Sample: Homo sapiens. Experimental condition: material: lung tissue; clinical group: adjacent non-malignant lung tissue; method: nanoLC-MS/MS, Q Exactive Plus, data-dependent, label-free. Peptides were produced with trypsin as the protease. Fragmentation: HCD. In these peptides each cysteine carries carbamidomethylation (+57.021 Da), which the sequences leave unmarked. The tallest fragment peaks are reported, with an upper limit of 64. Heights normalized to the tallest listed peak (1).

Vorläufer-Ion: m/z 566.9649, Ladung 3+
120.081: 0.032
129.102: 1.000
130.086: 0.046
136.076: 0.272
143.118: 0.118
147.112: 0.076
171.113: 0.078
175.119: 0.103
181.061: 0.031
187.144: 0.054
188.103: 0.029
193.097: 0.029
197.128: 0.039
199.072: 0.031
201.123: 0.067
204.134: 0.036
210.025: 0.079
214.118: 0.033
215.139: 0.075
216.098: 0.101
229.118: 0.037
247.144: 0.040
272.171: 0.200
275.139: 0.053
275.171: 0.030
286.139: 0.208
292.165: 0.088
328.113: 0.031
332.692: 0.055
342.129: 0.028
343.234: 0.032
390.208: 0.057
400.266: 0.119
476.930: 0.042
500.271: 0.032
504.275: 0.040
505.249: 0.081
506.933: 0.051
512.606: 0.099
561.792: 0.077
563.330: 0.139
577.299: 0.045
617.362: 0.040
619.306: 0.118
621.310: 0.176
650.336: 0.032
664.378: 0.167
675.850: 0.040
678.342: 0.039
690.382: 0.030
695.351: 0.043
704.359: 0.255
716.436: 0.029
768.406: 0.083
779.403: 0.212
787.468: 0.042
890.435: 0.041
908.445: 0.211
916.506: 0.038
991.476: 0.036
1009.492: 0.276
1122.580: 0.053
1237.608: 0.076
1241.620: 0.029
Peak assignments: y1 +R at 175.119, y2 +P at 272.171, y3 +K at 400.266, y4 +Y at 563.330, y5 +T at 664.378, y5^2 at 332.692, y6 +D at 779.403, y6^2 at 390.208, y7 +E at 908.445, y8 +T at 1009.492, y8^2 at 505.249, y9 +L at 1122.580, y9^2 at 561.792, y10 +N[+0.9840] at 1237.608, y10^2 at 619.306, y11^2 +L at 675.850, y12^2 +G at 704.359, y13^2 +K at 768.406, y13^3 at 512.606, b2 +YK at 292.165, b5 +GLN[+0.9840] at 577.299, b6 +L at 690.382, y7-H2O at 890.435, y8-H2O at 991.476, y12-H2O^2 at 695.351, b2-NH3 at 275.139, internal-GL-CO at 143.118, internal-GL at 171.113, internal-LT-CO at 187.144, internal-LT-H2O at 197.128, internal-LN[+0.9840]-CO at 201.123, internal-LT at 215.139, internal-LN[+0.9840] at 229.118, internal-GLN[+0.9840] at 286.139, imm(Y) at 136.076
Proposed peptide: YKGLN[+0.9840]LTEDTYKPR (prob. 90%)
Elemental formula: C76H119N19O25 | Calculated mass: 1697.8625 Da | Explained intensity: 62% | Bonds covered: 13 of 13 | From protein: Galectin-3-binding protein (LGALS3BP, Q08380) | Measured neutral mass: 1697.873 Da